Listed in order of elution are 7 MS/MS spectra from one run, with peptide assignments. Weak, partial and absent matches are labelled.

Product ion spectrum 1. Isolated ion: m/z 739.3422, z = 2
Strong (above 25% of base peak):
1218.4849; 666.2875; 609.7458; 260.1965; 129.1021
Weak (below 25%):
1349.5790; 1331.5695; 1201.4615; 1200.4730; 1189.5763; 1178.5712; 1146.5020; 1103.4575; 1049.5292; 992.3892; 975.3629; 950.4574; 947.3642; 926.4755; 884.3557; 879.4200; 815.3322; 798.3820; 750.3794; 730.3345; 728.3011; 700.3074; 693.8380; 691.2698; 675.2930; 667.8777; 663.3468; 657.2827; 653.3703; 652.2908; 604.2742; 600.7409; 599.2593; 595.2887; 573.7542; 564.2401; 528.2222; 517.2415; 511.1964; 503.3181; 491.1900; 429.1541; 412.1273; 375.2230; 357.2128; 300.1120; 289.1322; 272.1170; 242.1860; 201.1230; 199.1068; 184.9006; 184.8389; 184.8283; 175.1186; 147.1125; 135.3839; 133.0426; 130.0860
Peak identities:
| m/z | ion |
|---|---|
| 147.1125 | y1+ |
| 260.1965 | y2+ |
| 375.2230 | y3+ |
| 503.3181 | y4+ |
| 663.3468 | y5+ |
| 750.3794 | y6+ |
| 879.4200 | y7+ |
| 950.4574 | y8+ |
| 1049.5292 | y9+ |
| 1178.5712 | y10+ |
| 300.1120 | b2+ |
| 429.1541 | b3+ |
| 528.2222 | b4+ |
| 599.2593 | b5+ |
| 728.3011 | b6+ |
| 815.3322 | b7+ |
| 975.3629 | b8+ |
| 1103.4575 | b9+ |
| 1218.4849 | b10+ |
| 609.7458 | b10++ |
| 1331.5695 | b11+ |
| 666.2875 | b11++ |
| 129.1021 | y1-H2O+ |
| 130.0860 | y1-NH3+ |
| 242.1860 | y2-H2O+ |
| 357.2128 | y3-H2O+ |
| 412.1273 | b3-NH3+ |
| 511.1964 | b4-NH3+ |
| 1200.4730 | b10-H2O+ |
| 1201.4615 | b10-NH3+ |
| 600.7409 | b10-H2O++ |
| 657.2827 | b11-H2O++ |
| 272.1170 | a2+ |
| 700.3074 | a6+ |
| 947.3642 | a8+ |
| 730.3345 | p-H2O++ |
| 289.1322 | int. C(cam)K |
| 491.1900 | int. SC(cam)KD |
| 517.2415 | int. C(cam)KDI |
| 133.0426 | immonium C(cam) |
Match: C(pyrocam)REVAESC(cam)KDIK (prob. 0.75)

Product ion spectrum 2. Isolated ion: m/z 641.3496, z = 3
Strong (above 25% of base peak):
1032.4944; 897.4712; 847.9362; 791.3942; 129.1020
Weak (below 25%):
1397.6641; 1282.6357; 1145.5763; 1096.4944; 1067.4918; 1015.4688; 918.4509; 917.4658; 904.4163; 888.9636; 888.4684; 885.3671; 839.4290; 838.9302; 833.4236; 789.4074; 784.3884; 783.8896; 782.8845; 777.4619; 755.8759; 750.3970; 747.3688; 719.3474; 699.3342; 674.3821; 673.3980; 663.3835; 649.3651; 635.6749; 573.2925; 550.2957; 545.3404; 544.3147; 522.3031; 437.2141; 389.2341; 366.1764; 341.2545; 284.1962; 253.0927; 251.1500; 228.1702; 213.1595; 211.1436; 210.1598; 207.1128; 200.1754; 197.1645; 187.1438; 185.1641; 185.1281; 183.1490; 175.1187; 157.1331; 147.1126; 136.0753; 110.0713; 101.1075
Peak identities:
| m/z | ion |
|---|---|
| 147.1126 | y1+ |
| 545.3404 | y4+ |
| 674.3821 | y5+ |
| 789.4074 | y6+ |
| 918.4509 | y7+ |
| 1032.4944 | y8+ |
| 1145.5763 | y9+ |
| 573.2925 | y9++ |
| 1282.6357 | y10+ |
| 1397.6641 | y11+ |
| 699.3342 | y11++ |
| 755.8759 | y12++ |
| 791.3942 | y13++ |
| 847.9362 | y14++ |
| 897.4712 | y15++ |
| 228.1702 | b2+ |
| 341.2545 | b3+ |
| 777.4619 | b7+ |
| 389.2341 | b7++ |
| 888.4684 | b15++ |
| 129.1020 | y1-H2O+ |
| 1015.4688 | y8-NH3+ |
| 747.3688 | y12-NH3++ |
| 782.8845 | y13-NH3++ |
| 838.9302 | y14-H2O++ |
| 839.4290 | y14-NH3++ |
| 888.9636 | y15-NH3++ |
| 210.1598 | b2-H2O+ |
| 211.1436 | b2-NH3+ |
| 101.1075 | a1+ |
| 200.1754 | a2+ |
| 635.6749 | p-NH3+++ |
| 157.1331 | int. LA-CO |
| 185.1281 | int. LA |
| 185.1641 | int. VL-CO |
| 213.1595 | int. VL |
| 251.1500 | int. HL |
| 253.0927 | int. DH |
| 284.1962 | int. VLA |
| 366.1764 | int. IDH |
| 437.2141 | int. AIDH |
| 110.0713 | immonium H |
Match: KVLAIDHLNEDQ(deam)LREK (prob. 0.98)

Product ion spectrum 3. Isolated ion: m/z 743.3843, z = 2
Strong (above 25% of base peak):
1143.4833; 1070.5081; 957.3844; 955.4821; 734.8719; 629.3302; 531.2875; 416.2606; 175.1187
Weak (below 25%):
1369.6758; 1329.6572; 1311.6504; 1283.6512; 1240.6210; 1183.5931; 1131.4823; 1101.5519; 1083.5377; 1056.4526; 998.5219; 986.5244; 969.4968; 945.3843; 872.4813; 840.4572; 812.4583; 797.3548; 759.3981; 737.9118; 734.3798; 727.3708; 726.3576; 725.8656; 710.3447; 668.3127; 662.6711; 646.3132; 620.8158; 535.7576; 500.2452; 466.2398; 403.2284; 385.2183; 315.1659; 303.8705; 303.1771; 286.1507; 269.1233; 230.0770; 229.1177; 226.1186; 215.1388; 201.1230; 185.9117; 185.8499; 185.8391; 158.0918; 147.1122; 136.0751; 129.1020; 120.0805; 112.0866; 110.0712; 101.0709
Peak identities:
| m/z | ion |
|---|---|
| 175.1187 | y1+ |
| 303.1771 | y2+ |
| 416.2606 | y3+ |
| 531.2875 | y4+ |
| 646.3132 | y5+ |
| 759.3981 | y6+ |
| 872.4813 | y7+ |
| 986.5244 | y8+ |
| 1101.5519 | y9+ |
| 629.3302 | y10++ |
| 229.1177 | b2+ |
| 385.2183 | b3+ |
| 500.2452 | b4+ |
| 727.3708 | b6+ |
| 840.4572 | b7+ |
| 955.4821 | b8+ |
| 1070.5081 | b9+ |
| 535.7576 | b9++ |
| 1183.5931 | b10+ |
| 1311.6504 | b11+ |
| 158.0918 | y1-NH3+ |
| 286.1507 | y2-NH3+ |
| 969.4968 | y8-NH3+ |
| 1083.5377 | y9-H2O+ |
| 1240.6210 | y10-NH3+ |
| 620.8158 | y10-NH3++ |
| 1369.6758 | y11-NH3+ |
| 710.3447 | b6-NH3+ |
| 201.1230 | a2+ |
| 812.4583 | a7+ |
| 1283.6512 | a11+ |
| 734.3798 | p-H2O++ |
| 734.8719 | p-NH3++ |
| 230.0770 | int. DN |
| 101.0709 | immonium Q |
| 112.0866 | immonium R-NH3 |
Match: VERDNLLDDLQR (prob. 0.99)

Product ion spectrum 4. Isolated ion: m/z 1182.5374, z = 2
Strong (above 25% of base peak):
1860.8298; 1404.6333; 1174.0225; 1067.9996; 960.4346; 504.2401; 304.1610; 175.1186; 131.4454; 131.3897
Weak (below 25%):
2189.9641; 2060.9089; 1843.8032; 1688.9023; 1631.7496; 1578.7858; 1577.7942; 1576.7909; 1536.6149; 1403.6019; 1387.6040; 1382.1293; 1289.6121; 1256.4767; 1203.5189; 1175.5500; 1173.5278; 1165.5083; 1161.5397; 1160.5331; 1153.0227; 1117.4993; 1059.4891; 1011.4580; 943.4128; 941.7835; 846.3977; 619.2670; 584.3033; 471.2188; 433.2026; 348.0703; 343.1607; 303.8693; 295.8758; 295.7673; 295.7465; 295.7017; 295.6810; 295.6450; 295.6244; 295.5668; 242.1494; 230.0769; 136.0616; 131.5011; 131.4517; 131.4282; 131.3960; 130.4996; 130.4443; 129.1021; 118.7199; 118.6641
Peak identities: none made
Match: unassigned

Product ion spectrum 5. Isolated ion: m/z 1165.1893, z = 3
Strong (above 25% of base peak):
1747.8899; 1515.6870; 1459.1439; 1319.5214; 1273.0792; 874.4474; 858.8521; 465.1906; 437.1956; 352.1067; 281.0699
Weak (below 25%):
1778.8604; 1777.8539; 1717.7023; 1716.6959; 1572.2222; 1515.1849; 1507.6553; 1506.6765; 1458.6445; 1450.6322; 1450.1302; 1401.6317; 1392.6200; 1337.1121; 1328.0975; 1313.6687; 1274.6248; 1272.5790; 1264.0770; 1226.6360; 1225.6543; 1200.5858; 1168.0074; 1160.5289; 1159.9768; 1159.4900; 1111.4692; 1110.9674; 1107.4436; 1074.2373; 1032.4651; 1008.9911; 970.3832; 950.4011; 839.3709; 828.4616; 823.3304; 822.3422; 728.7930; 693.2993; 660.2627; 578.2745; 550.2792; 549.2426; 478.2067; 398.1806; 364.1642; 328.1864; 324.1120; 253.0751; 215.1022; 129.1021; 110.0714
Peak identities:
| m/z | ion |
|---|---|
| 364.1642 | y3+ |
| 478.2067 | y4+ |
| 549.2426 | y5+ |
| 970.3832 | y8+ |
| 1107.4436 | y9+ |
| 1319.5214 | y11+ |
| 660.2627 | y11++ |
| 728.7930 | y12++ |
| 1716.6959 | y14+ |
| 858.8521 | y14++ |
| 1110.9674 | y18++ |
| 1272.5790 | y21++ |
| 1458.6445 | y24++ |
| 1515.1849 | y25++ |
| 281.0699 | b2+ |
| 352.1067 | b3+ |
| 465.1906 | b4+ |
| 578.2745 | b5+ |
| 693.2993 | b6+ |
| 822.3422 | b7+ |
| 950.4011 | b8+ |
| 1160.5289 | b10+ |
| 1777.8539 | b15+ |
| 129.1021 | y1-H2O+ |
| 1328.0975 | y22-NH3++ |
| 1392.6200 | y23-NH3++ |
| 1450.1302 | y24-NH3++ |
| 1506.6765 | y25-NH3++ |
| 253.0751 | a2+ |
| 324.1120 | a3+ |
| 437.1956 | a4+ |
| 550.2792 | a5+ |
| 398.1806 | int. PYH |
| 110.0714 | immonium H |
| 1111.4692 | y18++ isotope |
| 1273.0792 | y21++ isotope |
| 1450.6322 | y24-NH3++ isotope |
| 1459.1439 | y24++ isotope |
| 1515.6870 | y25++ isotope |
| 1717.7023 | y14+ isotope |
| 1778.8604 | b15+ isotope |
Match: C(pyrocam)HAIIDEQPLIFKNDPYHPDHFNC(cam)ANC(cam)GK (prob. 0.75)

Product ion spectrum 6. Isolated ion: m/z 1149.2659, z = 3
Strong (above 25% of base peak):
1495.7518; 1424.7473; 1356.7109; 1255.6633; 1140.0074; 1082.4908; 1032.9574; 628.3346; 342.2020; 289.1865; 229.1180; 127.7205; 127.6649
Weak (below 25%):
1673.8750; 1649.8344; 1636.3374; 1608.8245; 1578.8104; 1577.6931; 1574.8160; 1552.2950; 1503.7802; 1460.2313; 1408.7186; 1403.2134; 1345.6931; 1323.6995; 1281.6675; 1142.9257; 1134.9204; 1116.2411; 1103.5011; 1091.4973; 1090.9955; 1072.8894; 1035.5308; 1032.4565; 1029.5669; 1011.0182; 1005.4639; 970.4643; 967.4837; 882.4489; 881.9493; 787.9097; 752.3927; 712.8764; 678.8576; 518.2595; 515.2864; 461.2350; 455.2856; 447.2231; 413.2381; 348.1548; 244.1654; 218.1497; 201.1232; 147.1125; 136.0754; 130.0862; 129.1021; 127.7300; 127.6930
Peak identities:
| m/z | ion |
|---|---|
| 147.1125 | y1+ |
| 218.1497 | y2+ |
| 289.1865 | y3+ |
| 461.2350 | y5+ |
| 1029.5669 | y10+ |
| 515.2864 | y10++ |
| 1255.6633 | y12+ |
| 628.3346 | y12++ |
| 1356.7109 | y13+ |
| 678.8576 | y13++ |
| 1503.7802 | y14+ |
| 752.3927 | y14++ |
| 1574.8160 | y15+ |
| 787.9097 | y15++ |
| 1673.8750 | y16+ |
| 1011.0182 | y19++ |
| 1281.6675 | y24++ |
| 1345.6931 | y25++ |
| 1403.2134 | y26++ |
| 1460.2313 | y27++ |
| 1495.7518 | y28++ |
| 1552.2950 | y29++ |
| 1072.8894 | y30+++ |
| 229.1180 | b2+ |
| 342.2020 | b3+ |
| 455.2856 | b4+ |
| 1323.6995 | b12+ |
| 1424.7473 | b13+ |
| 712.8764 | b13++ |
| 1608.8245 | b15+ |
| 1578.8104 | b29++ |
| 1649.8344 | b31++ |
| 129.1021 | y1-H2O+ |
| 130.0862 | y1-NH3+ |
| 201.1232 | a2+ |
| 1142.9257 | p-H2O+++ |
| 348.1548 | int. PSY |
| 447.2231 | int. PSYV |
| 518.2595 | int. PSYVA |
| 136.0754 | immonium Y |
Match: VEIIANDQGNRITPSYVAFTPEGERLIGDAAK selected as M+1 (prob. 0.99)

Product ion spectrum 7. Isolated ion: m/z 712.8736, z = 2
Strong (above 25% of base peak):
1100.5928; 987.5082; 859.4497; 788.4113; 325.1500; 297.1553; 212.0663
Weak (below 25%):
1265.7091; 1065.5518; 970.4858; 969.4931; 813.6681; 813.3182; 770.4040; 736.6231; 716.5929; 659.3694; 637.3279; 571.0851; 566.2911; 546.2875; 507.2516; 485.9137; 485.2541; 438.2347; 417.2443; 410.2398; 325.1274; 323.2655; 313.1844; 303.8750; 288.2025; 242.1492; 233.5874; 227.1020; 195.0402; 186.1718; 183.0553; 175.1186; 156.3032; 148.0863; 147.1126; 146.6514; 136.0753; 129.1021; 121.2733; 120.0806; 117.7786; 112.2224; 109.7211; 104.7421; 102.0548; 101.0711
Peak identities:
| m/z | ion |
|---|---|
| 175.1186 | y1+ |
| 288.2025 | y2+ |
| 417.2443 | y3+ |
| 546.2875 | y4+ |
| 659.3694 | y5+ |
| 788.4113 | y6+ |
| 859.4497 | y7+ |
| 987.5082 | y8+ |
| 1100.5928 | y9+ |
| 212.0663 | b2+ |
| 325.1500 | b3+ |
| 438.2347 | b4+ |
| 566.2911 | b5+ |
| 637.3279 | b6+ |
| 770.4040 | y6-H2O+ |
| 969.4931 | y8-H2O+ |
| 970.4858 | y8-NH3+ |
| 485.2541 | y8-H2O++ |
| 195.0402 | b2-NH3+ |
| 297.1553 | a3+ |
| 410.2398 | a4+ |
| 242.1492 | int. LQ |
| 313.1844 | int. LQA |
| 101.0711 | immonium Q |
| 102.0548 | immonium E |
Match: N(-nh3)NLLQAELEELR (prob. 0.35); else NN(-nh3)LLQAELEELR (prob. 0.35)

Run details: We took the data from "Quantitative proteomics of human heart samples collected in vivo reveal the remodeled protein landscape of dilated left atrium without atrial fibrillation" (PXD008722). The sample was prepared from Homo sapiens. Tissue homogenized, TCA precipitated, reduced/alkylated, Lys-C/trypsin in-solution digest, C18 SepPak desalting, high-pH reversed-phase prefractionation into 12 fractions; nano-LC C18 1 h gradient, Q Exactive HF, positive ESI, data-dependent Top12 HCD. Sample conditions: material: right atrium biopsy; clinical group: mitral valve regurgitation; fraction: 9. Protease: trypsin. The method of fragmentation was HCD.